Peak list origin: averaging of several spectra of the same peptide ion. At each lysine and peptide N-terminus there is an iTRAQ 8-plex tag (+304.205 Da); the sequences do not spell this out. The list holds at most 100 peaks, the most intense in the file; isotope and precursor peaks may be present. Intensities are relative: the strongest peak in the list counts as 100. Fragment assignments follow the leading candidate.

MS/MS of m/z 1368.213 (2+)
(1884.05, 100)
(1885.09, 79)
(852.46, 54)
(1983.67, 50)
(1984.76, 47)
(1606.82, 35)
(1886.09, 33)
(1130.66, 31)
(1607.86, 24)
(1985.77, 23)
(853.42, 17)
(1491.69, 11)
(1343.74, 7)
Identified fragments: 1343.74 -> y13+, 1884.05 -> y18+, 852.46 -> b4+, 1491.69 -> b10+, 1606.82 -> b11+, 853.42 -> b4+ M+1, 1607.86 -> b11+ M+1, 1885.09 -> y18+ M+1
Proposed sequence: FWDVPESLNVDVSSLVPESGVR, probability 60%

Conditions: organism=Arabidopsis thaliana. Ions fragmented via CID. MS2 resolution: low (0.5 m/z tolerance).